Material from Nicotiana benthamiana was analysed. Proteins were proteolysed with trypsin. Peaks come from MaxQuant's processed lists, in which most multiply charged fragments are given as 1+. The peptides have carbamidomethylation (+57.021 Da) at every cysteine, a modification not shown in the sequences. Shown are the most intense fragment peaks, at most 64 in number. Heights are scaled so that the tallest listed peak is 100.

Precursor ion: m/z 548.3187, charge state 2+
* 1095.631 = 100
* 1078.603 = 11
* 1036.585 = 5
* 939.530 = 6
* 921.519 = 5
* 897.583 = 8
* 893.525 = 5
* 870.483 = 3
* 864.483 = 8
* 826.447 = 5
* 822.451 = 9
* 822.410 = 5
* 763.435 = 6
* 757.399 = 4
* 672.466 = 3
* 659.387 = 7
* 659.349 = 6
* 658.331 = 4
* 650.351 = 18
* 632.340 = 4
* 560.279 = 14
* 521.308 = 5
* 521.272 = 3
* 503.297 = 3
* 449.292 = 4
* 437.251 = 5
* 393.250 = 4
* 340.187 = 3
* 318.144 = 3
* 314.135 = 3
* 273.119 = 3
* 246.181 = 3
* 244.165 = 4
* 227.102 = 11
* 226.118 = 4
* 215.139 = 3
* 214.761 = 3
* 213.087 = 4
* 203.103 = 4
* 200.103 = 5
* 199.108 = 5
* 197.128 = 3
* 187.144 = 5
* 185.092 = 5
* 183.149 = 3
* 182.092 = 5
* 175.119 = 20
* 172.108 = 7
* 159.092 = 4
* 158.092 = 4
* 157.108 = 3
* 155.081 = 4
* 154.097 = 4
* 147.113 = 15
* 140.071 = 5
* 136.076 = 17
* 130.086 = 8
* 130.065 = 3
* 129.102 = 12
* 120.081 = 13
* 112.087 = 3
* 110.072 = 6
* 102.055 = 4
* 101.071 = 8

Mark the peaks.
175.119 (y(1) +R); 437.251 (y(3) +YV); 826.447 (y(6) +LFE); 939.530 (y(7) +L); 659.387 (b(5)); 822.451 (b(6) +Y); 921.519 (b(7) +V); 157.108 (y(1)-H2O); 158.092 (y(1)-NH3); 893.525 (a(7)); 1095.631 (p); 102.055 (imm(E)); 112.087 (imm(R-NH3)); 120.081 (imm(F)); 136.076 (imm(Y))

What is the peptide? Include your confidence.
- RLLFEYVR 0.99

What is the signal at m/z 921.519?
Assignment for m/z 921.519: b(7), i.e. the first 7 residues (RLLFEYV), charge 1+.

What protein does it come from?
Transducin beta-like protein 3 (LOC104226189, A0A1U7WNZ9, Nicotiana sylvestris), residues 727 to 734 (other genes whose proteins hold it: 1).